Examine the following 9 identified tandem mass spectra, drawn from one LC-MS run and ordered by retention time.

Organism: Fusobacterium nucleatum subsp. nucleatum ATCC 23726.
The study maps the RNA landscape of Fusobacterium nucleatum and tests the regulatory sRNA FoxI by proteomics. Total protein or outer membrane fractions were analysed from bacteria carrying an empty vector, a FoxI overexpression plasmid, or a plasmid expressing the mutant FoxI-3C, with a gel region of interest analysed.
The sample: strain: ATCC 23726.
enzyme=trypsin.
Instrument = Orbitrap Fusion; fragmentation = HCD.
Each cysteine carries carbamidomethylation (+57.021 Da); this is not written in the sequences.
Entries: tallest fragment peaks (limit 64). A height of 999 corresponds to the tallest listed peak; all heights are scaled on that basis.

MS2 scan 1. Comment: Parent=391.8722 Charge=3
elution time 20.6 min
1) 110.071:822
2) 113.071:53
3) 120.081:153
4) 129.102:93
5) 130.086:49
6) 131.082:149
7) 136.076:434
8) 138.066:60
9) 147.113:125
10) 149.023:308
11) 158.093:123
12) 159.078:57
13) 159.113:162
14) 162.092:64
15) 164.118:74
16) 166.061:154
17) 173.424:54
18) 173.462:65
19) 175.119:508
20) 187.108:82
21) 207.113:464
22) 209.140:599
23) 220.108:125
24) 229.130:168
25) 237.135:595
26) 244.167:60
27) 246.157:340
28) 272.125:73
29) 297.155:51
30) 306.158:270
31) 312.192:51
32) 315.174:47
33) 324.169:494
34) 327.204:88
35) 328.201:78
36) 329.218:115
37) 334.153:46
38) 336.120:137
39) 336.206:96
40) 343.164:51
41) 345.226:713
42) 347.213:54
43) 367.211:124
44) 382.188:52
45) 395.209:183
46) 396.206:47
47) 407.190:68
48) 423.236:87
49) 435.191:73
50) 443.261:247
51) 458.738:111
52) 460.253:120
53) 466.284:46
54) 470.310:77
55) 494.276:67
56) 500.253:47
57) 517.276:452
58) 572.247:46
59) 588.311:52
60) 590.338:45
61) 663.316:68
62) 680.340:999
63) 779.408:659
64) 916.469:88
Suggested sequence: ASVHVYGDVAR
ID confidence: secure
Lower-ranked matches: nothing close
Fragment ions: 680.340: y6, 110.071: immonium H, 345.226: y3, 779.408: y7, 209.140: internal-VH-CO, 237.135: internal-VH, 175.119: y1, 324.169: internal-SVH, 517.276: y5, 136.076: immonium Y, 246.157: y2, 306.158: internal-SVH-H2O, 395.209: b4, 229.130: y2-NH3, 159.113: internal-SV-CO, 131.082: a2, 336.120: internal-YGD, 367.211: a4, 158.093: y1-NH3, 460.253: y4, 458.738: y8^2, 336.206: internal-VHV, 916.469: y8, 423.236: internal-SVHV, 187.108: internal-SV, 328.201: y3-NH3, 272.125: internal-GDV, 435.191: internal-VYGD, 663.316: y6-NH3, 494.276: b5, 159.078: b2, 343.164: internal-GDVA, 500.253: b10^2

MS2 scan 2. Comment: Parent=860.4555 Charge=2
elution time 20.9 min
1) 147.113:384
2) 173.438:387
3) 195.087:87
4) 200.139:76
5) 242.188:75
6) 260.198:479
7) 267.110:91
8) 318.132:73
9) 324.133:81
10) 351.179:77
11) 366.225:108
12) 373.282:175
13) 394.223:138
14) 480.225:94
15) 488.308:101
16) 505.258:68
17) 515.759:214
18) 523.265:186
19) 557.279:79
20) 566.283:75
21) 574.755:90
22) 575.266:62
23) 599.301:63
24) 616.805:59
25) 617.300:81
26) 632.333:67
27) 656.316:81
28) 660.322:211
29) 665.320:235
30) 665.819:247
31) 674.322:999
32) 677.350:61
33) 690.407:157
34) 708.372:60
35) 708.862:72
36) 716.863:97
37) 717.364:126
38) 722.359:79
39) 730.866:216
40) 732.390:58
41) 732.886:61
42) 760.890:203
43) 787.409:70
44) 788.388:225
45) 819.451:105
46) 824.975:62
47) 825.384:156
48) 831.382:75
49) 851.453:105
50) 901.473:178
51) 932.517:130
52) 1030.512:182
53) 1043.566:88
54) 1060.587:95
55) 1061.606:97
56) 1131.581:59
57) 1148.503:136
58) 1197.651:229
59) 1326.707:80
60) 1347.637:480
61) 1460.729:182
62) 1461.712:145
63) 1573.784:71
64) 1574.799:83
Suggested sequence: AKGHEHQLETTDILK
ID confidence: secure
Lower-ranked matches: nothing close
Fragment ions: 674.322: b12^2, 1347.637: b12, 260.198: y2, 147.113: y1, 665.819: b12-H2O^2 13C, 665.320: b12-H2O^2, 1197.651: y10, 788.388: b7, 730.866: b13^2, 515.759: b9^2, 660.322: b6, 760.890: y13^2, 523.265: b5, 1460.729: b13, 1030.512: b9, 901.473: b8, 373.282: y3, 690.407: y6, 394.223: b4, 932.517: y8, 366.225: a4, 851.453: p-H2O^2, 819.451: y7, 488.308: y4, 1060.587: y9, 267.110: internal-HE, 1043.566: y9-NH3, 195.087: internal-GH, 1574.799: b14 13C, 324.133: internal-GHE, 1326.707: y11, 557.279: b10-H2O^2, 722.359: b13-NH3^2, 200.139: b2, 566.283: b10^2, 242.188: y2-H2O, 318.132: internal-TTD, 1573.784: b14, 787.409: b14^2, 505.258: b5-H2O, 632.333: a6, 732.886: y12^2 13C, 616.805: b11^2, 732.390: y12^2

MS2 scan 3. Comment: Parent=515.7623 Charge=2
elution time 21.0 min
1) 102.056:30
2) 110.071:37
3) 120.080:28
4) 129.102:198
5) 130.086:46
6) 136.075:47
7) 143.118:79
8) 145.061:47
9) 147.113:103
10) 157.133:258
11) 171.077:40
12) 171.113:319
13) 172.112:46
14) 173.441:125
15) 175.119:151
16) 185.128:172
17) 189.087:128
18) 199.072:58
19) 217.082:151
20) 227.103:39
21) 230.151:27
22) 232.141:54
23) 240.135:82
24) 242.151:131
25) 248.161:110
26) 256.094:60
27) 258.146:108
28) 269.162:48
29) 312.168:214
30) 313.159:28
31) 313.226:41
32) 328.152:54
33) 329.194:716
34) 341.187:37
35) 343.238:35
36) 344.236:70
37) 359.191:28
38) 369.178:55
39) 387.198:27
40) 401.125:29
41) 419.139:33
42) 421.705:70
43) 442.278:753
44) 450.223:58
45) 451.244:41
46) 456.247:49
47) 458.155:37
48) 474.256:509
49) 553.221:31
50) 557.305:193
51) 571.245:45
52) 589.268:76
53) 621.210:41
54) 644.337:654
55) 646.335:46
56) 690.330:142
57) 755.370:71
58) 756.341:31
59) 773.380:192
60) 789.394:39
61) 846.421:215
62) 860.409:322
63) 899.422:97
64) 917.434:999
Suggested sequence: IGSESDIPGR
ID confidence: secure
Lower-ranked matches: nothing close
Fragment ions: 917.434: y9, 442.278: y4, 329.194: y3, 644.337: y6, 860.409: y8, 171.113: b2, 312.168: y3-NH3, 557.305: y5, 773.380: y7, 175.119: y1, 217.082: internal-SE, 189.087: internal-SE-CO, 258.146: b3, 899.422: y9-H2O, 240.135: b3-H2O, 143.118: a2, 755.370: y7-H2O, 421.705: y8-H2O^2, 199.072: internal-SE-H2O, 369.178: b4-H2O, 232.141: y2, 145.061: internal-GS, 419.139: internal-SESD, 102.056: immonium E, 387.198: y7^2, 230.151: a3

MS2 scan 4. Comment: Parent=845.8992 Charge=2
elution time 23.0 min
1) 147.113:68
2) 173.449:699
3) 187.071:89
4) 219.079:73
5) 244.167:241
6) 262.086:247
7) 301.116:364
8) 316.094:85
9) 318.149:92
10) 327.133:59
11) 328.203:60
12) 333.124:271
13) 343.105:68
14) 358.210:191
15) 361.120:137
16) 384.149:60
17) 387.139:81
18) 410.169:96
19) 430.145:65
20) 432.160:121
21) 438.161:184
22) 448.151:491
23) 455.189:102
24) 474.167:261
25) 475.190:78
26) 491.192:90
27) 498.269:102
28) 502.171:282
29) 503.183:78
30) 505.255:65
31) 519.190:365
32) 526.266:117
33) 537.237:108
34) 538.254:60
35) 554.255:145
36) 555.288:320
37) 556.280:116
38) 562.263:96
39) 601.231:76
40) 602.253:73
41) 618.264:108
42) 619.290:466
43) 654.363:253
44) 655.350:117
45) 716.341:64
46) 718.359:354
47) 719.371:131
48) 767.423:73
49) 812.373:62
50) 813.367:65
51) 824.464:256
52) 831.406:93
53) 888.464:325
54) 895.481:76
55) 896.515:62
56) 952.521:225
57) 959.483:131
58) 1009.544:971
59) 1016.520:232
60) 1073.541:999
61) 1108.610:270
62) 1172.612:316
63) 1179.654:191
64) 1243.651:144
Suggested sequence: DANM(ox)AVGGAGIVGGM(ox)NPK
ID confidence: secure
Lower-ranked matches: nothing close
Fragment ions: 1073.541: y12, 1009.544: y12-CH4SO, 448.151: b4, 619.290: y6, 519.190: b5, 301.116: b3, 718.359: y7, 888.464: y9, 555.288: y6-CH4SO, 1172.612: y13, 333.124: internal-ANM(ox), 1108.610: y13-CH4SO, 824.464: y9-CH4SO, 654.363: y7-CH4SO, 262.086: internal-NM(ox), 244.167: y2, 1016.520: y11, 952.521: y11-CH4SO, 1179.654: y14-CH4SO, 358.210: y3, 554.255: b6-CH4SO, 1243.651: y14, 618.264: b6, 498.269: y5-CH4SO, 455.189: b5-CH4SO, 562.263: y5, 318.149: internal-M(ox)AV, 491.192: a5, 187.071: b2, 601.231: b6-NH3, 219.079: internal-M(ox)A, 147.113: y1, 430.145: b4-H2O

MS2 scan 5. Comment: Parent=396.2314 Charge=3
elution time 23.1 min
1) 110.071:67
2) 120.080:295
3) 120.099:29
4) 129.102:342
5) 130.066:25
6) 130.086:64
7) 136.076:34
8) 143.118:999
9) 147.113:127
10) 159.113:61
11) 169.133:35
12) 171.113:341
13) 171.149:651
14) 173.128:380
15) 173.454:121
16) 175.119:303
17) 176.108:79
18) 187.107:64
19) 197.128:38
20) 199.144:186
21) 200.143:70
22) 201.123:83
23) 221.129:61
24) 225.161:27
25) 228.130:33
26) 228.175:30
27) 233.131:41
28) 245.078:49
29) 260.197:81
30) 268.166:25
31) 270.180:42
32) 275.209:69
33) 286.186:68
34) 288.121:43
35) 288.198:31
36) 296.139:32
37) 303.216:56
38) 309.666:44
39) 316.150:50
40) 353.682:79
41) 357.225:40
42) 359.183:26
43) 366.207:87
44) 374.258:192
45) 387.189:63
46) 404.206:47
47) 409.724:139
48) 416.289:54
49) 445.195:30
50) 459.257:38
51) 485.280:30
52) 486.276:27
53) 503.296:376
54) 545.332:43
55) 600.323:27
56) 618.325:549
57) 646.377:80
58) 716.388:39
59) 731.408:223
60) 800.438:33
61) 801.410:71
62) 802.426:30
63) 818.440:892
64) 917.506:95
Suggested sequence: AVVVSLDEAKR
ID confidence: secure
Lower-ranked matches: nothing close
Fragment ions: 143.118: a2, 818.440: y7, 171.149: internal-VV-CO, 618.325: y5, 173.128: internal-SL-CO, 503.296: y4, 171.113: b2, 175.119: y1, 731.408: y6, 374.258: y3, 199.144: internal-VV, 409.724: y7^2, 917.506: y8, 366.207: y6^2, 201.123: internal-SL, 801.410: y7-NH3, 286.186: y2-NH3, 187.107: internal-VS, 159.113: internal-VS-CO, 303.216: y2, 316.150: internal-SLD, 245.078: internal-DE, 309.666: y5^2, 270.180: b3, 357.225: y3-NH3, 459.257: y8^2, 800.438: y7-H2O, 485.280: y4-H2O, 445.195: internal-SLDE, 486.276: y4-NH3

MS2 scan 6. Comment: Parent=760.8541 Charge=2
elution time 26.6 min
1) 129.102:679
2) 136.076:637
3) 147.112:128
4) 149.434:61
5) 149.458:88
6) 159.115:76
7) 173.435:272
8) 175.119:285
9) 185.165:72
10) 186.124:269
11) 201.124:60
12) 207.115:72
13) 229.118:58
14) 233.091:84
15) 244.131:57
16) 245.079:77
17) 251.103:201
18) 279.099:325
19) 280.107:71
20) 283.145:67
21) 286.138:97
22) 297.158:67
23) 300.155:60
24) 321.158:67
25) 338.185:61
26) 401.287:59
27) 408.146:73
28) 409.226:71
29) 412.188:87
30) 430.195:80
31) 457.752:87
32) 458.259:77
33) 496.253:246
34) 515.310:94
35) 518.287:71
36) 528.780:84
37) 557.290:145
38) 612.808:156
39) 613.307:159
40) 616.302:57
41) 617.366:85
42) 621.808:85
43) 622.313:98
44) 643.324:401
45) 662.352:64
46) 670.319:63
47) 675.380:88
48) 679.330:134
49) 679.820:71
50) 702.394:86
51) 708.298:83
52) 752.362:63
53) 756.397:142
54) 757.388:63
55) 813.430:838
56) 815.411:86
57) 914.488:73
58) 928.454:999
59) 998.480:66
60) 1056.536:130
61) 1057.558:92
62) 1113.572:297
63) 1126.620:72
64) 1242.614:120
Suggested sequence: YDEGKDGLFSAYR
ID confidence: secure
Lower-ranked matches: nothing close
Fragment ions: 928.454: y8, 813.430: y7, 136.076: immonium Y, 643.324: y5, 279.099: b2, 1113.572: y10, 175.119: y1, 186.124: internal-GK, 496.253: y4, 251.103: a2, 613.307: y11-NH3^2, 612.808: y11-H2O^2, 557.290: y10^2, 756.397: y6, 679.330: y12^2, 1056.536: y9, 1242.614: y11, 622.313: y11^2 13C, 621.808: y11^2, 528.780: y9^2, 430.195: internal-DEGK, 245.079: internal-DE, 408.146: b3, 409.226: y3, 321.158: y2-NH3, 670.319: y12-H2O^2, 338.185: y2, 244.131: internal-KD

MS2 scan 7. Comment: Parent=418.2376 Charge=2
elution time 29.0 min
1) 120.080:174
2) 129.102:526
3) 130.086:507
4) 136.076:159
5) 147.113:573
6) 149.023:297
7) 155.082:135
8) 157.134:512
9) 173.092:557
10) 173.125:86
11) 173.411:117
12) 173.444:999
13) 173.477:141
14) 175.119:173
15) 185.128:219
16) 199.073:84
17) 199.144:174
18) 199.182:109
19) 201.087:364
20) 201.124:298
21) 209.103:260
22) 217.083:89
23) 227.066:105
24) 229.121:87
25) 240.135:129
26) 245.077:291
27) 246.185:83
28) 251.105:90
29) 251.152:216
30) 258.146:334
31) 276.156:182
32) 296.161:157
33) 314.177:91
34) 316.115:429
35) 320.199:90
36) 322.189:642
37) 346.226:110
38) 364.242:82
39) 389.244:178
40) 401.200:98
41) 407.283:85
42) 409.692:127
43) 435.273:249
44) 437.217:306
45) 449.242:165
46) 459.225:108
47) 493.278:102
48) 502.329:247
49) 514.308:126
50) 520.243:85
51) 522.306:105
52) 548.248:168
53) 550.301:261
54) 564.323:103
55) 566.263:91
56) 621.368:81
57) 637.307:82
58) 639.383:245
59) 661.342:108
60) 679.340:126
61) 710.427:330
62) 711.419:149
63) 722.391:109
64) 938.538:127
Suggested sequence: IAELSFR
ID confidence: probable
Lower-ranked matches: nothing close
Fragment ions: 322.189: y2, 157.134: a2, 185.128: b2, 120.080: immonium F, 175.119: y1, 296.161: b3-H2O, 722.391: y6, 522.306: y4, 314.177: b3

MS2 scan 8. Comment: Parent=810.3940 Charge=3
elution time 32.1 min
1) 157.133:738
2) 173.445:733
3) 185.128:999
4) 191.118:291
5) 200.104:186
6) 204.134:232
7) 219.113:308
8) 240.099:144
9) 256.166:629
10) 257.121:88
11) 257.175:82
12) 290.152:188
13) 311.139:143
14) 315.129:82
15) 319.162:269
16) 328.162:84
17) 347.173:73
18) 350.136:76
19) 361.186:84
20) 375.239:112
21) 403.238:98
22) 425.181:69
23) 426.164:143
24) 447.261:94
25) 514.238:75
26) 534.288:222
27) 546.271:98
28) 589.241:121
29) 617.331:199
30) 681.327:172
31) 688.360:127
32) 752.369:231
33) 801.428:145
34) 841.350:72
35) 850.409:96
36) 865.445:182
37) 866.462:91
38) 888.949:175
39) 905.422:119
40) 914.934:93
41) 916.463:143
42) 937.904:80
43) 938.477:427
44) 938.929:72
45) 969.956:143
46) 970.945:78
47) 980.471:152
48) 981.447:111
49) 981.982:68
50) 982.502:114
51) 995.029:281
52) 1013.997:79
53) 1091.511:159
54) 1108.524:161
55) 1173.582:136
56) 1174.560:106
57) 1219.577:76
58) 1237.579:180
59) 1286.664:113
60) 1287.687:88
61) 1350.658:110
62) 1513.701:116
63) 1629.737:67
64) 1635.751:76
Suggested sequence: ALAFAQQADYLEQDLAM(ox)SKDGK
ID confidence: secure
Lower-ranked matches: nothing close
Fragment ions: 185.128: b2, 157.133: a2, 256.166: b3, 219.113: internal-AF, 191.118: internal-AF-CO, 319.162: y3, 204.134: y2, 752.369: y7, 534.288: y5, 617.331: y6-CH4SO, 290.152: internal-AFA, 200.104: internal-AQ, 865.445: y8, 1237.579: y11, 681.327: y6, 1108.524: y10, 1091.511: y10-NH3, 980.471: y9, 801.428: b8, 969.956: y17-NH3^2, 916.463: b9, 1173.582: y11-CH4SO, 688.360: y7-CH4SO, 905.422: y16-H2O^2, 1513.701: y13, 1286.664: y12-CH4SO, 375.239: a4, 1350.658: y12, 403.238: b4, 850.409: y15^2, 447.261: y4, 328.162: internal-AQQ, 315.129: internal-QAD, 350.136: internal-ADY, 1219.577: y11-H2O, 347.173: internal-FAQ

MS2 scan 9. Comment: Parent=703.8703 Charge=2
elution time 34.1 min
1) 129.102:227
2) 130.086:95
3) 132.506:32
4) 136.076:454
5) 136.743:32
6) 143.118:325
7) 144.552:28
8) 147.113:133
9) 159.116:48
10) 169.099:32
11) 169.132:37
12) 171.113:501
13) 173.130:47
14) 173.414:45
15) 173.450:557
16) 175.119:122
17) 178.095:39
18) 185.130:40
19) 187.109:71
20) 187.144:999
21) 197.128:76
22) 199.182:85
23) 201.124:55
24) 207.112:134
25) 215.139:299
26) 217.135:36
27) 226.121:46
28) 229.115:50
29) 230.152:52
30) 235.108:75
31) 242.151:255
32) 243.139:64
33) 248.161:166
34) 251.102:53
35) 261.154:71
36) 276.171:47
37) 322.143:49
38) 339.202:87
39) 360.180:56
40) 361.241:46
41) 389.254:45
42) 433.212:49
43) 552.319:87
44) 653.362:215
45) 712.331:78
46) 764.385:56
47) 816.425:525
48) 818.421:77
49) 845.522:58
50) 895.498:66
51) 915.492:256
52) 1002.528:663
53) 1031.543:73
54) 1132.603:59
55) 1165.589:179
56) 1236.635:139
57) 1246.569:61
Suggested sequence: GLAYSVYTYLTR
ID confidence: secure
Lower-ranked matches: nothing close
Fragment ions: 187.144: internal-LT-CO, 1002.528: y8, 816.425: y6, 171.113: b2, 136.076: immonium Y, 143.118: a2, 215.139: internal-LT, 915.492: y7, 242.151: b3, 653.362: y5, 1165.589: y9, 1236.635: y10, 207.112: internal-AY-CO, 175.119: y1, 552.319: y4, 197.128: internal-LT-H2O, 235.108: internal-AY, 187.109: internal-SV, 251.102: internal-YS, 322.143: internal-AYS, 276.171: y2, 389.254: y3, 185.130: internal-LA, 169.099: internal-SV-H2O